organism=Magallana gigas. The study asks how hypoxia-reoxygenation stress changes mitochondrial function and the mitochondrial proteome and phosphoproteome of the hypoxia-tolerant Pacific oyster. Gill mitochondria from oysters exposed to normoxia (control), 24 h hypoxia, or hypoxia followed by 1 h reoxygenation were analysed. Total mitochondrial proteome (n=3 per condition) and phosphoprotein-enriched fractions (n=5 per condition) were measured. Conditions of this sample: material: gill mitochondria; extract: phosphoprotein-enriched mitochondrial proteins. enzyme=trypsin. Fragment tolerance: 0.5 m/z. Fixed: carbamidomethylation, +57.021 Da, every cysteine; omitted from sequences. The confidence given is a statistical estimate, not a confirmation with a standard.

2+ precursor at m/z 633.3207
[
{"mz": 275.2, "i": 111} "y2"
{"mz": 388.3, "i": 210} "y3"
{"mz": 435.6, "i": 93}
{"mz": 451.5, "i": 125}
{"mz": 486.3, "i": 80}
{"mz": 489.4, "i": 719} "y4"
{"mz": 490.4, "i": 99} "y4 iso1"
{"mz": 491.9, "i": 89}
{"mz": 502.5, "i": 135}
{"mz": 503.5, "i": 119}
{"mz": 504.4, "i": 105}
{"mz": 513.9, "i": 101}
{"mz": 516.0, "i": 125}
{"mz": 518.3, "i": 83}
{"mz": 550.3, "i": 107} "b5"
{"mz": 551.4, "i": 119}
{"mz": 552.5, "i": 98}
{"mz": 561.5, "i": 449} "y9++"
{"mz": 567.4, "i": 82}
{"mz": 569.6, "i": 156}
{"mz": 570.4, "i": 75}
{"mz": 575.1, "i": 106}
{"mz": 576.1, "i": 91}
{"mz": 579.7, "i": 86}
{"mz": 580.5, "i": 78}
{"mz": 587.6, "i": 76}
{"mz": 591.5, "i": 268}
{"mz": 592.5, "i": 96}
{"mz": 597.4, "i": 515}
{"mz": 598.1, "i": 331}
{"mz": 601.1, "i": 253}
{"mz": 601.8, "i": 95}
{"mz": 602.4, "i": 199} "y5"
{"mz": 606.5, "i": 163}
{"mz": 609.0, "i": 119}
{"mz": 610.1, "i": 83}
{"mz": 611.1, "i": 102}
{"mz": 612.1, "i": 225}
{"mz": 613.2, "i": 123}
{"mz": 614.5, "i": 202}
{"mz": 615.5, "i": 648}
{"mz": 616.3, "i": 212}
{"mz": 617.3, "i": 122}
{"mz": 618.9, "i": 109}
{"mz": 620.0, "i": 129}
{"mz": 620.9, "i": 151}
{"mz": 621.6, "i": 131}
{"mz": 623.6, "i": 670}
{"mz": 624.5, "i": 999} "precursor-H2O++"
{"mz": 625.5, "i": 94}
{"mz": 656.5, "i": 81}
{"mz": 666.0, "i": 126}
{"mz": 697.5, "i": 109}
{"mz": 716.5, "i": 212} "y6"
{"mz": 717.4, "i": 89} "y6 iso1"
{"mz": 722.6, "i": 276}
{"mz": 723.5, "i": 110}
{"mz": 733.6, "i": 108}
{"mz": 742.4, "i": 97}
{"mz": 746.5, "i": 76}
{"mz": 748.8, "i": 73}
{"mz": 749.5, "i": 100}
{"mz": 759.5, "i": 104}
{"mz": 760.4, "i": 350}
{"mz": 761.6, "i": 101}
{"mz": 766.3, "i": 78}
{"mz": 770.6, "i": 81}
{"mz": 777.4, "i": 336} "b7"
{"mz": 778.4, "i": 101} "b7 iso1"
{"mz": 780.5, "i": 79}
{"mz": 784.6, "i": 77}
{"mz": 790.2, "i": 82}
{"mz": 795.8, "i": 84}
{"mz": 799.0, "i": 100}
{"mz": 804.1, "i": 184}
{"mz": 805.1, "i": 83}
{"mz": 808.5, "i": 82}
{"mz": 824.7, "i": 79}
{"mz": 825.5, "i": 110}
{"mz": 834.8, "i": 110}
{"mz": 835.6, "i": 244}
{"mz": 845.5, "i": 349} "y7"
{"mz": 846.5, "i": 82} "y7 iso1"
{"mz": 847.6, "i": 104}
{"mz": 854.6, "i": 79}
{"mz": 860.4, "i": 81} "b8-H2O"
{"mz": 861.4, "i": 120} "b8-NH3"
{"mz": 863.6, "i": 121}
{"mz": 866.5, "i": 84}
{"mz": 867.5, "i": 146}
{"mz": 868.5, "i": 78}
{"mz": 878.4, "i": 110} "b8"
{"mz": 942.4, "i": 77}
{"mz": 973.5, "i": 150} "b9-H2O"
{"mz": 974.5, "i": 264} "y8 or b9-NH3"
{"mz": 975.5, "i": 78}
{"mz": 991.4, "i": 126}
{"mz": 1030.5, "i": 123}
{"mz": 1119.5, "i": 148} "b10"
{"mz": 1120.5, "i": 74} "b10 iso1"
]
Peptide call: GSFEENLTIQK
Match probability: 99%
Chemical formula: C55H88N14O20
Precursor mass error: -2.4 ppm
Intensity explained: 31%
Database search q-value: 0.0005
Observed mass: 1264.627 Da
Order not fixed by the main ion series: G1-S2, F3-E4